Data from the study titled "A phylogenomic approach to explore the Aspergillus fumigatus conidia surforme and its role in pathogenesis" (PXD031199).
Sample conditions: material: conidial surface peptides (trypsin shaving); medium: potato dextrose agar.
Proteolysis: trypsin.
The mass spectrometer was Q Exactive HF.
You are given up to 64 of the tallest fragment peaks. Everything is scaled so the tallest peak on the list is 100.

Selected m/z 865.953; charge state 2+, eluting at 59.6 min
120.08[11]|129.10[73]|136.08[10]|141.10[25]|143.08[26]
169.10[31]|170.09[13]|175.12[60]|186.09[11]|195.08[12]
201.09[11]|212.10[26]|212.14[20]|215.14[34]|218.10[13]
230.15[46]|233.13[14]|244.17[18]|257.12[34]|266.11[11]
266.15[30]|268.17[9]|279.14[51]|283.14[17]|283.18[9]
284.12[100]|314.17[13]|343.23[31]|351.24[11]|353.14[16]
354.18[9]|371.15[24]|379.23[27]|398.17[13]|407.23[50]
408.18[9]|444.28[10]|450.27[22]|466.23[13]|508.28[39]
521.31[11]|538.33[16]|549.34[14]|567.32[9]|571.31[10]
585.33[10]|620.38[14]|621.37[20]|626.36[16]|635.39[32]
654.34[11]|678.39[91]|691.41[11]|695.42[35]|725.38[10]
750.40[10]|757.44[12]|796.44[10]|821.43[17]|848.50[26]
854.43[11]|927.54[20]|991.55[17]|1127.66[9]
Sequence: AANPADSLGLAELTKM[+15.9949]L (confidence 0.99)
Formula: C74H127N19O26S | Theoretical neutral mass: 1729.8920 Da | Matched intensity: 26% | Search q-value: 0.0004 | Neutral mass: 1729.891 Da | Termini: one end was not made by the enzyme | Residues the ladder does not order: A5-L8, G9-L10, M16-L17
Explained peaks: 143.08 b2, 215.14 y2-CH4SO, 257.12 b3, 279.14 y2, 343.23 y3-CH4SO, 354.18 b4, 407.23 y3, 408.18 b5-NH3, 444.28 y4-CH4SO, 508.28 y4, 621.37 y5, 750.40 y6, 757.44 y7-CH4SO, 821.43 y7, 991.55 y9, 1127.66 y11-CH4SO